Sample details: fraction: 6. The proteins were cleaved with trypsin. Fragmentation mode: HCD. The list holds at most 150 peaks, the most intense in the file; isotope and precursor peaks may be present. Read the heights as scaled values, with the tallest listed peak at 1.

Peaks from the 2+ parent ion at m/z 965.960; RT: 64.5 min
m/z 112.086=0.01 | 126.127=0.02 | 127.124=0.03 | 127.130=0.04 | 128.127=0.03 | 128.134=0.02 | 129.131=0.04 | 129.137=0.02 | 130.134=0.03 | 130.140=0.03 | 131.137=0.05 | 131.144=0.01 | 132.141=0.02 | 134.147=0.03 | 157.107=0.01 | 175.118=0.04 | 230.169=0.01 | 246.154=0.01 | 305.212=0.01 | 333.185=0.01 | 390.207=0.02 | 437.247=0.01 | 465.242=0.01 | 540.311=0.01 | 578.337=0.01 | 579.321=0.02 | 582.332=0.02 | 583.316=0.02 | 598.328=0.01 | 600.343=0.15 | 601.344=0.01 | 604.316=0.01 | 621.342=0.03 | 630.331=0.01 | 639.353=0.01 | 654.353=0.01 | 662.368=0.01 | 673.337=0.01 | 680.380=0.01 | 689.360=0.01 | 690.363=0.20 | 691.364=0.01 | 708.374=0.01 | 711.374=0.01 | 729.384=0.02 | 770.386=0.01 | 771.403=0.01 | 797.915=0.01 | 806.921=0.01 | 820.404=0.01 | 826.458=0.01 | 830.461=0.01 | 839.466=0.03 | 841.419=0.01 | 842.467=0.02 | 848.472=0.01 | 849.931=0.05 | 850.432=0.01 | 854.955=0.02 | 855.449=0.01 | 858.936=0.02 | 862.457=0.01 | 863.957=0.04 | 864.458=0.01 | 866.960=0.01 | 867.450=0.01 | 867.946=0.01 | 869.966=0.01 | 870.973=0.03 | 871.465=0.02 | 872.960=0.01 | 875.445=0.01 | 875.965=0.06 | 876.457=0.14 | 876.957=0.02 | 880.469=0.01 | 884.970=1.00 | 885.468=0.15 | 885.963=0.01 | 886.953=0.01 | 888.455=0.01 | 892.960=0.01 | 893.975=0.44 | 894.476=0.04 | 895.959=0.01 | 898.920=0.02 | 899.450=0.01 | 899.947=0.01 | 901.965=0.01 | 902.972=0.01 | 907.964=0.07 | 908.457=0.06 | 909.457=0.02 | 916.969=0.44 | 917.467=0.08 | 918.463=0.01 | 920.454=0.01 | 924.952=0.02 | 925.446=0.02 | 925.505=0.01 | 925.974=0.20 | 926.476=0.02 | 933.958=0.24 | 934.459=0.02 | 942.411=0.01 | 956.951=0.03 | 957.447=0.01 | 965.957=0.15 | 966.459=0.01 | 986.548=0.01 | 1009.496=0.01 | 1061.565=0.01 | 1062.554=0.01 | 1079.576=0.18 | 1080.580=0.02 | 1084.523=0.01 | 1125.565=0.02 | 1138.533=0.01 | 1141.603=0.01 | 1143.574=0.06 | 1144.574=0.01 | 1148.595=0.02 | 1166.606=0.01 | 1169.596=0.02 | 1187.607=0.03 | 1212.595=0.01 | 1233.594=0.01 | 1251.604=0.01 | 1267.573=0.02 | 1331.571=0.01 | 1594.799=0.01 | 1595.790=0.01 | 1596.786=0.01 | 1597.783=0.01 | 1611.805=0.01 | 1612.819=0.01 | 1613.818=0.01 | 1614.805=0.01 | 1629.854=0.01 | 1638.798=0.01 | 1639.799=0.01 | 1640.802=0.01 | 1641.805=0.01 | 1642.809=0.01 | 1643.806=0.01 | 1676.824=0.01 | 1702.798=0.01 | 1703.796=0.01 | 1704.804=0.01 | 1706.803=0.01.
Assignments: 112.086 = immonium R-NH3, 126.127 = tag reporter, 127.124 = tag reporter, 127.130 = tag reporter, 128.127 = tag reporter, 128.134 = tag reporter, 129.131 = tag reporter, 129.137 = tag reporter, 130.134 = tag reporter, 130.140 = tag reporter, 131.137 = tag reporter, 131.144 = tag reporter, 132.141 = tag reporter, 134.147 = tag reporter, 157.107 = y1-H2O, 175.118 = y1, 246.154 = y2, 305.212 = tag ion, 333.185 = y3, 390.207 = y4, 437.247 = a1, 465.242 = b1, 582.332 = y6-H2O, 583.316 = y6-NH3, 600.343 = y6, 601.344 = y6 M+1, 604.316 = b2-NH3, 621.342 = b2, 690.363 = b3-H3PO4, 691.364 = b3-H3PO4 M+1, 711.374 = y7-H2O, 729.384 = y7, 842.467 = y8, 916.969 = parent-H3PO4(2+), 917.467 = parent-H3PO4(2+) M+1, 925.505 = y9-CH4SO, 933.958 = parent-CH4SO(2+), 934.459 = parent-CH4SO(2+) M+1, 942.411 = b5, 956.951 = parent-H2O(2+), 957.447 = parent-H2O(2+) M+1, 965.957 = parent(2+), 966.459 = parent(2+) M+1, 1079.576 = y11-CH4SO, 1080.580 = y11-CH4SO M+1, 1125.565 = y11-H2O, 1138.533 = b7-CH4SO, 1143.574 = y11, 1144.574 = y11 M+1, 1212.595 = y12-H3PO4, 1233.594 = b8-H3PO4, 1267.573 = b8-CH4SO, 1331.571 = b8
Best candidate: [+304.2071]-C[+57.0215]RS[+79.9663]PGM[+15.9949]LEPLGSAR
Confidence in the match: secure, 99%
Chemical formula: C70[13C]7H133N22[15N]2O27PS2
Theoretical neutral mass: 1929.9127 Da
Matched intensity: 42%
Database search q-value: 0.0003